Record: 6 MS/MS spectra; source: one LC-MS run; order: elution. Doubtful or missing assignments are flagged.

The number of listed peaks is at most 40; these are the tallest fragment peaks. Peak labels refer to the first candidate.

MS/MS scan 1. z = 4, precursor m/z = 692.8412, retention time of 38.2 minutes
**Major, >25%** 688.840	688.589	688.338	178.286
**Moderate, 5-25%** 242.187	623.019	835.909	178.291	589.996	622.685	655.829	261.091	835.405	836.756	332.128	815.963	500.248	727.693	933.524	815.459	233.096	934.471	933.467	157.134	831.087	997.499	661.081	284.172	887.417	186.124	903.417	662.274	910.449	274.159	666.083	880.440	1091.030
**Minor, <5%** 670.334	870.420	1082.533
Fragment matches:
y2	284.172
y4	662.274
y6	903.417
y14 2+	870.420
y15 2+	934.471
y18 2+	1091.030
y18 3+	727.693
y22 3+	836.756
b2	261.091
b3	332.128
b16 2+	835.405
b18 2+	933.467
b19 2+	997.499
a2	233.096
precursor-H2O 4+	688.338
precursor-NH3 4+	688.589
internal GK	186.124
precursor-NH3 4+ 13C	688.840
b16 2+ 13C	835.909
Candidate: MEAAGKPTDKPNLVC(cam)GPVQIC(cam)W(diox)HK
Conf.: 40%

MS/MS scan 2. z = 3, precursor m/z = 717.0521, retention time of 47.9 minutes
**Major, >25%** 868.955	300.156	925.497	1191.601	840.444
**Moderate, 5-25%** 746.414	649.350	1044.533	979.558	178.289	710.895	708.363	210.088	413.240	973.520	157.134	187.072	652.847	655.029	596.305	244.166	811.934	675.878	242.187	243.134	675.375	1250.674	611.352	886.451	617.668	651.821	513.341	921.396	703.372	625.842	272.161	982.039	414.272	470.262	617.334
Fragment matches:
y2	244.166
y6	611.352
y9	979.558
y11	1250.674
y11 2+	625.842
y12 2+	675.375
y13 2+	710.895
y14 2+	746.414
y15 2+	811.934
y16 2+	840.444
y17 2+	868.955
y18 2+	925.497
y19 2+	982.039
y19 3+	655.029
b2	187.072
b3	300.156
b4	413.240
b5	470.262
y11-NH3 2+	617.334
y19-NH3 2+	973.520
a3	272.161
internal EI	243.134
y12 2+ 13C	675.878
Candidate: GEILGGMAAVE(me)QPE(me)KPAAQPK
Conf.: 80%
Other possibilities: GEILGGMAAVE(me)QPEK(me)PAAQPK, 10%

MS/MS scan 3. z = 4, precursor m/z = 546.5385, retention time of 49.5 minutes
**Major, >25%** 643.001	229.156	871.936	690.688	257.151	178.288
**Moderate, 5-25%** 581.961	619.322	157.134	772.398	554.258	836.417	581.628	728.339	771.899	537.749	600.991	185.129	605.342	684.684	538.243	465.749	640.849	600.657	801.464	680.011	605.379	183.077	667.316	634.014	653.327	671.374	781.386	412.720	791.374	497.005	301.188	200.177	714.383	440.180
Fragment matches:
y5	605.379
y11 2+	640.849
y12 2+	714.383
y13 2+	771.899
y14 2+	836.417
y15 2+	871.936
y15 3+	581.628
y16 3+	619.322
y17 3+	643.001
y18 3+	690.688
b2	257.151
a2	229.156
internal AL-CO	157.134
internal AL	185.129
y15 3+ 13C	581.961
y13 2+ 13C	772.398
Candidate: IE(me)ALAEDFSDKHHALFLGR
Conf.: 90%

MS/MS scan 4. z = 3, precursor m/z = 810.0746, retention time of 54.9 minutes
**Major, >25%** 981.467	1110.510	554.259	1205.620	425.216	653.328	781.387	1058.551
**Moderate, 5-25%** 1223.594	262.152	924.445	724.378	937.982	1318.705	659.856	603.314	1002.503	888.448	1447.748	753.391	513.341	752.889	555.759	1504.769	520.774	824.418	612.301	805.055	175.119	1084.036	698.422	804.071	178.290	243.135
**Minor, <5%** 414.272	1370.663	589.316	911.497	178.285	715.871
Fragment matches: none
Candidate: not identified

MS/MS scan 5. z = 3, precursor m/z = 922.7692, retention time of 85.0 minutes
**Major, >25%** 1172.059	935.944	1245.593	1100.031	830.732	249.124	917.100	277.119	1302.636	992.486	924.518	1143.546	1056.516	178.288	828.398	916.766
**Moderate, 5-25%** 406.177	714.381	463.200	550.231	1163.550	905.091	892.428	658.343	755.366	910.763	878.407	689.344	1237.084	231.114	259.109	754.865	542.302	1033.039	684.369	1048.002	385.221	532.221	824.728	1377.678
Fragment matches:
y3	385.221
y6	714.381
y8	924.518
y12	1377.678
y12 2+	689.344
y13 2+	754.865
y14 2+	828.398
y15 2+	892.428
y16 2+	935.944
y17 2+	992.486
y18 2+	1056.516
y19 2+	1100.031
y20 2+	1143.546
y21 2+	1172.059
y22 2+	1245.593
y22 3+	830.732
b2	277.119
y18-NH3 2+	1048.002
y21-NH3 2+	1163.550
y22-NH3 2+	1237.084
b2-H2O	259.109
b3-H2O	406.177
b4-H2O	463.200
b5-H2O	550.231
b8-H2O	878.407
a2	249.124
precursor-H2O 3+	916.766
precursor-NH3 3+	917.100
y13 2+ 13C	755.366
Candidate: EFFGSSQLSQFMD(-h2o)QNNPLSEITHK
Conf.: 85%

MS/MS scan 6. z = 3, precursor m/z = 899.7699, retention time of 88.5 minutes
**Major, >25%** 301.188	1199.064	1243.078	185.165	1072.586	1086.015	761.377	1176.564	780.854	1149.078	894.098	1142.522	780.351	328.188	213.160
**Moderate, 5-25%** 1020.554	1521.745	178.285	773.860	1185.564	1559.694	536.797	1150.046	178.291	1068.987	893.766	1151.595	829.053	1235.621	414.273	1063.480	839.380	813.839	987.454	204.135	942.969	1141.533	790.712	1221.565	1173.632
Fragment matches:
y2	204.135
y3	301.188
y4	414.273
y9	1020.554
y10	1151.595
y14	1521.745
y14 2+	761.377
y20 2+	1086.015
y21 2+	1150.046
y22 2+	1185.564
y22 3+	790.712
y23 2+	1243.078
y23 3+	829.053
b2	213.160
b3	328.188
b10	1063.480
b11	1176.564
y21-NH3 2+	1141.533
a2	185.165
precursor-H2O 3+	893.766
precursor-NH3 3+	894.098
Candidate: IVDAQGNDVLIPGTDMPAQYFLPGK, carrying a calcium ion in place of two protons (+37.947 Da) at an undetermined site
Conf.: 40%

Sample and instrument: Biological source: Escherichia coli. The study examines how the 30S ribosomal subunit is recruited to mRNAs by ribosomal protein bS1 and RNA polymerase, combining cryo-EM, single-molecule fluorescence and whole-cell cross-linking mass spectrometry. These runs are peptide size-exclusion fractions of one cross-linked E. coli sample enriched by RNA polymerase (RpoB) pull-down, each injected once or twice. Sample details: fraction: peptide SEC fraction 8. Proteins were subjected to digestion with trypsin. The spectra come from Orbitrap Fusion Lumos, and fragmentation was by HCD.